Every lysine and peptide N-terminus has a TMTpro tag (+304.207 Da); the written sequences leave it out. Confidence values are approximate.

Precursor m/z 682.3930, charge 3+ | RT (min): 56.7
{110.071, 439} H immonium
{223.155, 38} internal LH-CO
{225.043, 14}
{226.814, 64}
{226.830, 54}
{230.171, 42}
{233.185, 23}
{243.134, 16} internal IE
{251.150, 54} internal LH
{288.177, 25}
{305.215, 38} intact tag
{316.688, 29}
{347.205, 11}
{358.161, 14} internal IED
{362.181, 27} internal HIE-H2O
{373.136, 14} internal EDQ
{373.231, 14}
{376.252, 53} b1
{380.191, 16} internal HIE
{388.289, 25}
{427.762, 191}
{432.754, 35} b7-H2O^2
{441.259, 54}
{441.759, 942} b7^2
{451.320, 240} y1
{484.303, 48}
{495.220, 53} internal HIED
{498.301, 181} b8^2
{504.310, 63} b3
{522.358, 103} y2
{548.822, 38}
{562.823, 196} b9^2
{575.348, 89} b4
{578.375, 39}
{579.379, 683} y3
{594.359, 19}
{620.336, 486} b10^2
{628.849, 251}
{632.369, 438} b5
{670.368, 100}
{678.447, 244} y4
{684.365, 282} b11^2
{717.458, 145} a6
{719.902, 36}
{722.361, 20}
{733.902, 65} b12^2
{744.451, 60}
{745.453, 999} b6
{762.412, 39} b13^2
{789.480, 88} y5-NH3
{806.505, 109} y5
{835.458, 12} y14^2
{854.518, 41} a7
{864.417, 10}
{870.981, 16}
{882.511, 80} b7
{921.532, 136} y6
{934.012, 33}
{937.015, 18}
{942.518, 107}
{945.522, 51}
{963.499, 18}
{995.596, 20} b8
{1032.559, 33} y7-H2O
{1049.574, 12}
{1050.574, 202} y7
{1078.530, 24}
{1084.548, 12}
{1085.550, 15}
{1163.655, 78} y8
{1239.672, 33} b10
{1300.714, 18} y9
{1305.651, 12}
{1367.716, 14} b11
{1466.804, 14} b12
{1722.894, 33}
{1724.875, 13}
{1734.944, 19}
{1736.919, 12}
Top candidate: AGAAGLHIEDQVGAK
Reliability: 0.99
Monoisotopic mass: 2044.1562 Da
Explained intensity: 81%
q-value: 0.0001

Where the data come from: Digested with trypsin. Instrument of acquisition: Orbitrap Fusion Lumos.